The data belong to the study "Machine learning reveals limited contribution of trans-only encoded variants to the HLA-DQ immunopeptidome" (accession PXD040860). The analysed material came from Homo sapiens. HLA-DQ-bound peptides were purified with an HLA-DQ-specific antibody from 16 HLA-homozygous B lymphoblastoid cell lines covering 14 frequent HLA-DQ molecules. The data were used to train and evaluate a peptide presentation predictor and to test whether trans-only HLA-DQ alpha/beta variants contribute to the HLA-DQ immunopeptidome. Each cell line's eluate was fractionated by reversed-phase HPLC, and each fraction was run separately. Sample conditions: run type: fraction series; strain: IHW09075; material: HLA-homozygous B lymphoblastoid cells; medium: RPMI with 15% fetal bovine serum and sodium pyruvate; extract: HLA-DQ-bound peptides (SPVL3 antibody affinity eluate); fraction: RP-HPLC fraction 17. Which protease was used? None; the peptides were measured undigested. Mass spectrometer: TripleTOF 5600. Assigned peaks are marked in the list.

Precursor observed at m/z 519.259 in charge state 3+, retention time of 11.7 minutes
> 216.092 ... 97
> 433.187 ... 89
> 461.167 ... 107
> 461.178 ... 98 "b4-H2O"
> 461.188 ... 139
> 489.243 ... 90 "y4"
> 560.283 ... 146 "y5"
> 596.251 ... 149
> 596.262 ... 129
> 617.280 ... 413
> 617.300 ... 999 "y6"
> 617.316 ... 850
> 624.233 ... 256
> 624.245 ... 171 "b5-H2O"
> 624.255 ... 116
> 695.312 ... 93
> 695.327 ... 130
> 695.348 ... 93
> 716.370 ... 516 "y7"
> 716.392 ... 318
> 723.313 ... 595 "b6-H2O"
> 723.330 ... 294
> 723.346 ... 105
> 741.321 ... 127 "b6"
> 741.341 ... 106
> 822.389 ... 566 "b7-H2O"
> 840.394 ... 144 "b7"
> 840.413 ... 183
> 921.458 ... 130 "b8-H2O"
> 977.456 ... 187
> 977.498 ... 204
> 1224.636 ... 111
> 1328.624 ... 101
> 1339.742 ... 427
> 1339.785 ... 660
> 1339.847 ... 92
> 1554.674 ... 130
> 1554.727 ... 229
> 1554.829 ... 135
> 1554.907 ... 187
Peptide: EPDHYVVVGAQRDA
Confidence: probable
Mods: none; Elemental formula: C67H102N20O23; Theoretical neutral mass: 1554.7427 Da; Intensity explained: 37%; Bonds covered: 5 of 13; From protein: Transferrin receptor protein 1 (TFRC, P02786); Protein positions: 398-411; Order not fixed by the main ion series: E1-V6, Q11-A14